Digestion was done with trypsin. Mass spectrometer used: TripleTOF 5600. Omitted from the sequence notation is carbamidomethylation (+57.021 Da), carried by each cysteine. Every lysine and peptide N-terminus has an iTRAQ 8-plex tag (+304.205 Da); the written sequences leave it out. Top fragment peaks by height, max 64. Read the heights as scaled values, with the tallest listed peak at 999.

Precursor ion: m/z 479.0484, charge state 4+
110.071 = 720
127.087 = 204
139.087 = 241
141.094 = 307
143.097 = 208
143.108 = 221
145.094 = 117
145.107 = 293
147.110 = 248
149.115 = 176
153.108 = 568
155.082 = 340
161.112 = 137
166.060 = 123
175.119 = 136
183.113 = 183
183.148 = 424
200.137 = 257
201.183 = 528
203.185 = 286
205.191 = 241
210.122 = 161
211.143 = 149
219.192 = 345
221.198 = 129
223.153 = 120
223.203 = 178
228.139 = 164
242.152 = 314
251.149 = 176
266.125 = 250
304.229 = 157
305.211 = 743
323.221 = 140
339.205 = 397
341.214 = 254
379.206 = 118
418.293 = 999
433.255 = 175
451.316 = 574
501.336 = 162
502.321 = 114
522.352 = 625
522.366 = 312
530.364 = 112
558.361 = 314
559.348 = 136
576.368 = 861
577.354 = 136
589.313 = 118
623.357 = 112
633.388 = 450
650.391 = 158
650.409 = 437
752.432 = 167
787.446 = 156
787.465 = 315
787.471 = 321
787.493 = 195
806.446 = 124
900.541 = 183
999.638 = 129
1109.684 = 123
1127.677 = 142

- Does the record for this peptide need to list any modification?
  No, none to report.

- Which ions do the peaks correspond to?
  {"b1": 418.29, "b3": 576.37, "whole tag": 305.21, "immonium H": 110.07, "y2": 522.35, "y1": 451.32, "y3-NH3": 633.39, "y3": 650.41, "y4": 787.47, "b3-H2O": 558.36, "int(IQV)": 341.21, "y5": 900.54, "b2-H2O": 501.34, "y7": 1127.68, "b8-NH3": 1109.68, "int(IHQ)": 379.21}

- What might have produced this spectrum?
  LTGPIQVIHQAK - 0.99

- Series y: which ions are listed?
  y1, y2, y3, y4, y5 and y7.